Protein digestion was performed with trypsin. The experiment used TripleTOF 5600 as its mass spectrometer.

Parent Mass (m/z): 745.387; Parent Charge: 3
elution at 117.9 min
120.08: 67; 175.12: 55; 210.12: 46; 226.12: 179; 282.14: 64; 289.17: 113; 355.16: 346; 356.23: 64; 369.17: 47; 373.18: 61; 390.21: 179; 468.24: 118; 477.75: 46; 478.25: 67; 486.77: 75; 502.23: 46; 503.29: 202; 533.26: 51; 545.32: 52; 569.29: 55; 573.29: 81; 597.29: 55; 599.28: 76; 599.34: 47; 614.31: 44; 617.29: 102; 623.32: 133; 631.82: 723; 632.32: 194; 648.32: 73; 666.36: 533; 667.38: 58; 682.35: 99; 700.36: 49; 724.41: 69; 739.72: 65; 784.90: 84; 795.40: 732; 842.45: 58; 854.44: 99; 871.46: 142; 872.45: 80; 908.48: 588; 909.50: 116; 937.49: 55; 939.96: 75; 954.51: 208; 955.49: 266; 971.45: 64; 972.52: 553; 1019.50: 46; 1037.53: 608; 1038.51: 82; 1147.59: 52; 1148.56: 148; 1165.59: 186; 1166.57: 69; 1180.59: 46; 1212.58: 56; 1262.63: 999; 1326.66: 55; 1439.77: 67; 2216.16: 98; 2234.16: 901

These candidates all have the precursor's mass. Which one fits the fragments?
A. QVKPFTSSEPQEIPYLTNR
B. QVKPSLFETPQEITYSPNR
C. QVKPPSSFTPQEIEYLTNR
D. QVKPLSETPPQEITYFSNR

C: QVKPPSSFTPQEIEYLTNR.

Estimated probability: 0.99
Labelled peaks: imm. F at 120.08, y1 at 175.12, b2-H2O at 210.12, PQ internal at 226.12, PPS internal at 282.14, y2 at 289.17, PQE internal at 355.16, b3 at 356.23, y3-NH3 at 373.18, y3 at 390.21, PQEI internal at 468.24, b9-H2O++ at 477.75, b9-NH3++ at 478.25, b9++ at 486.77, y4 at 503.29, PQEIE internal at 597.29, y10-NH3++ at 623.32, y10++ at 631.82, y5 at 666.36, y11++ at 682.35, b7 at 724.41, prec-NH3+++ at 739.72, b14++ at 784.90, y6 at 795.40, b8-NH3 at 854.44, b8 at 871.46, y7 at 908.48, y16++ at 939.96, b9-H2O at 954.51, b9-NH3 at 955.49, b9 at 972.52, y8-H2O at 1019.50, y8 at 1037.53, y9-H2O at 1147.59, y9-NH3 at 1148.56, y9 at 1165.59, b11-NH3 at 1180.59, y10 at 1262.63, b12 at 1326.66, b13 at 1439.77, prec at 2234.16